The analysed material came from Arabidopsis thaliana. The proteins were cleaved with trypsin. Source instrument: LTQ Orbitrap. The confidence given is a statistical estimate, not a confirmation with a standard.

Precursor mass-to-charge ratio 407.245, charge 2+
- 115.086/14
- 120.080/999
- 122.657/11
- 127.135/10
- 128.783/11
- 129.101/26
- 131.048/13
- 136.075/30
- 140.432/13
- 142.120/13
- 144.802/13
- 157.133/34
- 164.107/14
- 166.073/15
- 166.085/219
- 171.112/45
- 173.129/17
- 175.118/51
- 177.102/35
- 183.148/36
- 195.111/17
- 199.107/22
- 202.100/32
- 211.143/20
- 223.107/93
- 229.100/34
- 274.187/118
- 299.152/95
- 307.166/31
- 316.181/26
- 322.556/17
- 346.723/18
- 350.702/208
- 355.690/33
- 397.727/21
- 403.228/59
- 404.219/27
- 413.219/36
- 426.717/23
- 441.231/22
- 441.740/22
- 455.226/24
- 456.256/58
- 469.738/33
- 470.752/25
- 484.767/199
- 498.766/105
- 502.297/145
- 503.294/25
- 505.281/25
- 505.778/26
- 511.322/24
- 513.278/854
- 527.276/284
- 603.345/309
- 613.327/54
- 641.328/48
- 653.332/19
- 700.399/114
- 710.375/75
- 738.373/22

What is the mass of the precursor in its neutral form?
(m/z − 1.00728) × 2 = 812.475 Da.

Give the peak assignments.
175.118: y1, 274.187: y2, 403.228: y3, 502.297: y4, 603.345: y5, 700.399: y6, 350.702: y6++, 211.143: b2, 183.148: a2

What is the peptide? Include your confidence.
{"LPTVEVR": "high, 99%"}

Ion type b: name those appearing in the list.
b2.